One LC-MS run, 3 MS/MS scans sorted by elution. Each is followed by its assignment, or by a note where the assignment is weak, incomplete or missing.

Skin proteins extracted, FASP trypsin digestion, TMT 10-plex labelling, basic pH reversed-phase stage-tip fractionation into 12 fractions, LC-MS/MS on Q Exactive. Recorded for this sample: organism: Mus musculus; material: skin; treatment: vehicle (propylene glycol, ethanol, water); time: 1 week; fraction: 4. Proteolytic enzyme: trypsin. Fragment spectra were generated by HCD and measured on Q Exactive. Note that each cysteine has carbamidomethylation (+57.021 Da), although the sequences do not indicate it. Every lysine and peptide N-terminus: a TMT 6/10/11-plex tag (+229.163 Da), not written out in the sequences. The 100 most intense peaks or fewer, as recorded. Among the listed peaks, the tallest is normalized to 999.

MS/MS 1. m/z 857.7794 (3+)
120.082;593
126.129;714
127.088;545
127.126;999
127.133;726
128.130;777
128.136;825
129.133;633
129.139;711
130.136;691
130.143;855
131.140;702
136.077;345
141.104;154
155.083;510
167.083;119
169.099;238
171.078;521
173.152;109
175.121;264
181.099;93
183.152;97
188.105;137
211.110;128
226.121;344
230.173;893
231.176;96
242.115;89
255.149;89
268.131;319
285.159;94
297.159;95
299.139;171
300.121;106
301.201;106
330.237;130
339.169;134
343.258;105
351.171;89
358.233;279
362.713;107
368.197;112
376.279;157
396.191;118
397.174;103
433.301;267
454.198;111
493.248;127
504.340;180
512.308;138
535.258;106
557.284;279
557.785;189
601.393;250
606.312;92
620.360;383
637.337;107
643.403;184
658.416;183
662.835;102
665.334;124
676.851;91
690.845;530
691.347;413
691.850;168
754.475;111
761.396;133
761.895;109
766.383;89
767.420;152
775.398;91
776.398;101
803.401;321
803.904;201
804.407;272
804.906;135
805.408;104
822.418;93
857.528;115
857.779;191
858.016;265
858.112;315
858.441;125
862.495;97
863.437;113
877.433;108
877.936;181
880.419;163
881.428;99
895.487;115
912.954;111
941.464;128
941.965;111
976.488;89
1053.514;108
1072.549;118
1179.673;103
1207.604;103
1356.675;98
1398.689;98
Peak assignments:
ion	m/z
Imm-F	120.082
reporter ion	126.129
reporter ion	127.126
reporter ion	127.133
reporter ion	128.130
reporter ion	128.136
reporter ion	129.133
reporter ion	129.139
reporter ion	130.136
reporter ion	130.143
reporter ion	131.140
y1+	175.121
intact tag	230.173
intact tag isotope	231.176
a1+	330.237
b1+	358.233
y6++	368.197
y5+	620.360
a3+	637.337
b3+	665.334
b4+	766.383
y7+	822.418
precursor+++	857.779
precursor+++ isotope	858.112
precursor+++ 2nd isotope	858.441
b5+	880.419
b5+ isotope	881.428
b13++	976.488
y8+	1179.673
Proposed sequence: QFCTNPNSVDKSDAVFQR
Conf.: 85%
Close rivals: nothing close
Precursor mass error: +8.2 ppm | Matched intensity: 49% | Residues whose order the peaks leave open: F2-C3, P6-D10, A14-Q17

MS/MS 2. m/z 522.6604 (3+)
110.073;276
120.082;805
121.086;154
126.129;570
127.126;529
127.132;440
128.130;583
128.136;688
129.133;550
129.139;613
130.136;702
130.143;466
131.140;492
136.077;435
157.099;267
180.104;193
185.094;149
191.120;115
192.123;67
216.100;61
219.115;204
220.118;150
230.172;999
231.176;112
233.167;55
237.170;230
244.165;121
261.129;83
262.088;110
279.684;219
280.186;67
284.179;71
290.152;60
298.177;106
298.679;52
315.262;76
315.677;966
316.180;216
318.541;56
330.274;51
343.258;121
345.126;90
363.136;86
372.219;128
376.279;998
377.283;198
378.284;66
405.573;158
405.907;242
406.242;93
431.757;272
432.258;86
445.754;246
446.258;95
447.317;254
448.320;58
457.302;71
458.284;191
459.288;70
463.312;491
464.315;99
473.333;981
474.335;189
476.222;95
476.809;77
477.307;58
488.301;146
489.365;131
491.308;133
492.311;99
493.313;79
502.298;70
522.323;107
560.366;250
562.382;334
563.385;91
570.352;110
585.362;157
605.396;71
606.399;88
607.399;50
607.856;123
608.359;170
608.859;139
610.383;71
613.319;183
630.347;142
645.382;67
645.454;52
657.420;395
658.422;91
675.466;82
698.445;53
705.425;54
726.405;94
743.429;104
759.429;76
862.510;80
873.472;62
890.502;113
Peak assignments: none
Proposed sequence: unidentified

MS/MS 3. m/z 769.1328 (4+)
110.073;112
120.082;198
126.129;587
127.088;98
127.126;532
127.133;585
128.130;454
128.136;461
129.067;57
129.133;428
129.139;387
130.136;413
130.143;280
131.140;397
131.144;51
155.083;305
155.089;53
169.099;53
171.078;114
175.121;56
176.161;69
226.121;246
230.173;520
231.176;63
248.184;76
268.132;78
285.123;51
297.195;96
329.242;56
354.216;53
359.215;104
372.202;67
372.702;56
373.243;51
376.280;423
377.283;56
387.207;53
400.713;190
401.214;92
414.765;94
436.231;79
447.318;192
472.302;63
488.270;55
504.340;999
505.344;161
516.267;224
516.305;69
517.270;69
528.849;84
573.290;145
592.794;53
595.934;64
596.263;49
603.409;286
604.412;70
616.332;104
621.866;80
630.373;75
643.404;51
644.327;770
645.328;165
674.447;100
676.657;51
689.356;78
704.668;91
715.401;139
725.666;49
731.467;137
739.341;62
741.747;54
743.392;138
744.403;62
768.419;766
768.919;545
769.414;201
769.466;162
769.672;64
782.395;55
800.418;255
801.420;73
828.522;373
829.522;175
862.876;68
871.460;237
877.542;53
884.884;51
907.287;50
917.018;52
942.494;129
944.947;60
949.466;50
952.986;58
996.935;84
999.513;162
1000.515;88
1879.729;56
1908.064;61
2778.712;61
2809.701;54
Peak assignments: none
Proposed sequence: none found